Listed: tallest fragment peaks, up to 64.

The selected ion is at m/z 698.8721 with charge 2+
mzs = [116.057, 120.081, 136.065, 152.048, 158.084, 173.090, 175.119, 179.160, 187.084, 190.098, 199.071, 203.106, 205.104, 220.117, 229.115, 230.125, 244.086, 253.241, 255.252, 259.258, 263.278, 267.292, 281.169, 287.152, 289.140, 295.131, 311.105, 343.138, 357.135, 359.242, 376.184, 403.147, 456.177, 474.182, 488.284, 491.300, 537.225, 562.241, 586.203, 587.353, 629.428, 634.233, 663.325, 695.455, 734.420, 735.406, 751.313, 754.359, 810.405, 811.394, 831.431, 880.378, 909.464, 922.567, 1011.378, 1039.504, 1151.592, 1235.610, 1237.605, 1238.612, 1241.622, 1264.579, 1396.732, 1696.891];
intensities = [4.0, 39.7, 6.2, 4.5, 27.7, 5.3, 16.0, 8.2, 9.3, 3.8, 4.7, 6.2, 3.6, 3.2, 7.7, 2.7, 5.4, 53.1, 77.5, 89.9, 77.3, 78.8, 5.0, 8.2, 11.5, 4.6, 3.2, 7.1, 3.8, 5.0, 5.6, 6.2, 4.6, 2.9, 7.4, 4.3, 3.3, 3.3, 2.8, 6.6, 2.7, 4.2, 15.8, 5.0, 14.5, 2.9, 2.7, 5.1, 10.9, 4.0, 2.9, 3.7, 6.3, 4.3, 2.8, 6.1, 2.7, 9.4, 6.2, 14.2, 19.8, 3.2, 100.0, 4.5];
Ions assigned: 175.12 is y1 +R | 359.24 is y3 +IA | 488.28 is y4 +E | 587.35 is y5 +V | 734.42 is y6 +F | 663.33 is b3 +(tmtpro)-NED | 909.46 is b5 +FV | 1151.59 is b7 +EI | 831.43 is y7-18 | 1396.73 is parent | 120.08 is imm(F)
Peptide matches: {"(tmtpro)-NEDFVEIAR": "highly likely"}
Modifications: a TMTpro tag on the N-terminus
Chemical formula: C55[13C]7H98N14[15N]2O20
Calculated monoisotopic mass: 1395.7319 Da
Mass error: -1.6 ppm
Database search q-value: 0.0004

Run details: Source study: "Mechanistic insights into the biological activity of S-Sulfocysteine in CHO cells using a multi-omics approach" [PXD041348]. Taxon: Cricetulus griseus. The proteins had been digested by trypsin. The instrument used was timsTOF Pro.